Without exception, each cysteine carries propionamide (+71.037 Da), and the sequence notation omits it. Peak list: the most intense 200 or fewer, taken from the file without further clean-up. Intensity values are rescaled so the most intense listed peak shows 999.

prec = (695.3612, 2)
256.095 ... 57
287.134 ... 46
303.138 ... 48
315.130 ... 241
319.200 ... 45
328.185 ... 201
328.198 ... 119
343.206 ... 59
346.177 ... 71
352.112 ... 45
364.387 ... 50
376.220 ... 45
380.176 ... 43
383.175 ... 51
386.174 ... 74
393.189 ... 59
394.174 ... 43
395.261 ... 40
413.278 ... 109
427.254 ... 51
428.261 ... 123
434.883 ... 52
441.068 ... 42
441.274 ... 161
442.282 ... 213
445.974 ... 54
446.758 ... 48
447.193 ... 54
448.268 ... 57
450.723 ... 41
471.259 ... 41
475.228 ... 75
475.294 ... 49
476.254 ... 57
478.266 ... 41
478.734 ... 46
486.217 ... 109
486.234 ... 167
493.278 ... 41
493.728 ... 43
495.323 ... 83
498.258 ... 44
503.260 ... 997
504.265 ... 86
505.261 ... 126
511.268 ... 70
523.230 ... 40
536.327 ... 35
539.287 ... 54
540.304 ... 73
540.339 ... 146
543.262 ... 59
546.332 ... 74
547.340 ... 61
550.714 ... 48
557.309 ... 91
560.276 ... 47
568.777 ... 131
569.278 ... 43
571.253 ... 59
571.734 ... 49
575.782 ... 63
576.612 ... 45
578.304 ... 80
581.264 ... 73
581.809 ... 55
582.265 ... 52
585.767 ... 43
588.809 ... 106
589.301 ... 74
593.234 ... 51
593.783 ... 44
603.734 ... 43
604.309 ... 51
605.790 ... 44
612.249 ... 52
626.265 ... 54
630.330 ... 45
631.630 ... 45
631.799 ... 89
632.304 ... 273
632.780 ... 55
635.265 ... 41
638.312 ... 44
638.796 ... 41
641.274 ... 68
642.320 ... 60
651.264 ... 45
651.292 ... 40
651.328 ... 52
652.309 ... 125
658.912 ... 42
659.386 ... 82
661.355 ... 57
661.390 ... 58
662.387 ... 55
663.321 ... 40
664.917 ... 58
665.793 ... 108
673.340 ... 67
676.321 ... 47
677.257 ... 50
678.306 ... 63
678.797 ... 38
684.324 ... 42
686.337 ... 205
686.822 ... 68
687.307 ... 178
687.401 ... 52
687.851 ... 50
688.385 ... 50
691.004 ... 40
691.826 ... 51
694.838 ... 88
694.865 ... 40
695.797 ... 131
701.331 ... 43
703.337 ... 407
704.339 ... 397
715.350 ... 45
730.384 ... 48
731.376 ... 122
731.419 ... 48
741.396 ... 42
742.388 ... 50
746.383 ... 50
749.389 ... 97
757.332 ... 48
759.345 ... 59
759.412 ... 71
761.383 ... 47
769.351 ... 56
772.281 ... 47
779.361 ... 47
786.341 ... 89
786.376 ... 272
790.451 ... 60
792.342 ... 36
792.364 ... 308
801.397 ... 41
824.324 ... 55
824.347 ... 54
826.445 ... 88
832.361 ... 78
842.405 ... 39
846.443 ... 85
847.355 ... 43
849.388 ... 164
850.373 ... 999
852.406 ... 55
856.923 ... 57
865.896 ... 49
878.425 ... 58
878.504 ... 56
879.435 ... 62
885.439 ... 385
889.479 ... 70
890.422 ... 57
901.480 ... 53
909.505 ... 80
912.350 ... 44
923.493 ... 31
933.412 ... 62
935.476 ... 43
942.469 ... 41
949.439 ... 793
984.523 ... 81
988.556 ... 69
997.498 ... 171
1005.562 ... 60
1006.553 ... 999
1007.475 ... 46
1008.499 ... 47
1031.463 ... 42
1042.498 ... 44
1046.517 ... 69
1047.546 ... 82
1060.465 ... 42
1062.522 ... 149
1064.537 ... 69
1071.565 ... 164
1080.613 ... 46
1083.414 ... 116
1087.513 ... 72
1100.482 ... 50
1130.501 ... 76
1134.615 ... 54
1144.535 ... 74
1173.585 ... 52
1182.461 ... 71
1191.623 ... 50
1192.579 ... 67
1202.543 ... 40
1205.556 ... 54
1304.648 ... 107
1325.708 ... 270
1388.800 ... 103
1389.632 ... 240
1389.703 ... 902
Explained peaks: [(503.260, "y5"), (632.304, "y6 +E"), (703.337, "y7 +A"), (850.373, "y8 +M(+15.99)"), (949.439, "y9 +V"), (475.228, "y9++"), (1062.522, "y10 +L"), (328.185, "b3 +VDI"), (441.274, "b4 +L"), (540.339, "b5 +V"), (984.523, "b9"), (486.234, "y5-NH3"), (786.376, "y8-CH4SO"), (832.361, "y8-H2O"), (885.439, "y9-CH4SO"), (413.278, "a4"), (686.337, "precursor-H2O++"), (1389.703, "precursor"), (447.193, "int(VM(+15.99)AE)"), (504.265, "y5 13C")]
Assignment: VDILVM(+15.99)AEPSSGR (confidence 0.99)
Elemental formula: C58H100N16O21S; Error: +7.8 ppm; Matched intensity: 33%; Bond coverage: 7 of 12; Observed mass: 1388.708 Da; Order taken from the database: V1-I3, S10-R13

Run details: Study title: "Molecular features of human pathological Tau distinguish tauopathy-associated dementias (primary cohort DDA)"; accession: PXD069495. Source species: Homo sapiens. Sample conditions: material: cerebral cortex; clinical group: chronic traumatic encephalopathy; extract: sarkosyl-insoluble fraction. Enzymatic digestion was performed using trypsin. Instrument = timsTOF Pro.